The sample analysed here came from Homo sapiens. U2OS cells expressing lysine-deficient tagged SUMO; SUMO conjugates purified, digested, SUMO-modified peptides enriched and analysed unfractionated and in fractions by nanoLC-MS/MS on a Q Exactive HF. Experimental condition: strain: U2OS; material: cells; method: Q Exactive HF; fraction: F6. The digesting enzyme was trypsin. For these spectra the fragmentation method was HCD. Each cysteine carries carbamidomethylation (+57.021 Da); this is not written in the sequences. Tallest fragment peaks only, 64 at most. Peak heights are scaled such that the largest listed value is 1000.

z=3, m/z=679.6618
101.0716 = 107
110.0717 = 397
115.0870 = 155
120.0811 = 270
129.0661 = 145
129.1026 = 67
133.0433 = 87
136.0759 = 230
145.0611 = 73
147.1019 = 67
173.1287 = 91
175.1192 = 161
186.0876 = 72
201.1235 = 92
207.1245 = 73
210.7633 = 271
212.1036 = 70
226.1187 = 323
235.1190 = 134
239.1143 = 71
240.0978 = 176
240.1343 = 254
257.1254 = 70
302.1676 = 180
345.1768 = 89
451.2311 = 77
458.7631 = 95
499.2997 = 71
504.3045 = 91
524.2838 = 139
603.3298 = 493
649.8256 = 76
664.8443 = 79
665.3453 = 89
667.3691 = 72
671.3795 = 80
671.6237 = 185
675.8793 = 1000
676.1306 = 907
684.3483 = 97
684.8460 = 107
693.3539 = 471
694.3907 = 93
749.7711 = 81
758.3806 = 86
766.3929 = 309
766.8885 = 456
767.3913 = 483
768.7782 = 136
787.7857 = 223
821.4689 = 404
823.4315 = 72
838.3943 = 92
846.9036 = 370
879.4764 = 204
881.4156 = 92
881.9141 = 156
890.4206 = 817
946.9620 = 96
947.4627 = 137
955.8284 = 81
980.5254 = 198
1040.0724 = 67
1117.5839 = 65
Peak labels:
ion	m/z
y1+	175.1192
y5+	603.3298
y5++	302.1676
y6+	766.3929
y7+	879.4764
y8+	980.5254
y9+	1117.5839
y11++	664.8443
y12++	693.3539
y13++	766.8885
y14++	846.9036
y15++	890.4206
y16++	946.9620
b2+	145.0611
b4+	345.1768
b16++	881.4156
y12-H2O++	684.3483
y12-NH3++	684.8460
y13-NH3++	758.3806
y14-NH3++	838.3943
y15-NH3++	881.9141
b3-H2O+	240.1343
SL-CO internal	173.1287
SL internal	201.1235
PN internal	212.1036
HT internal	239.1143
imm. H	110.0717
imm. F	120.0811
imm. C(cam)	133.0433
imm. Y	136.0759
y11++ M+1	665.3453
y13++ M+1	767.3913
y16++ M+1	947.4627
Interpretation: GSLSCFGPNHTLYPMVTR
Estimated probability: 99%
Molecular formula: C89H137N25O26S2; Calculated monoisotopic mass: 2035.9608 Da; Explained intensity: 55%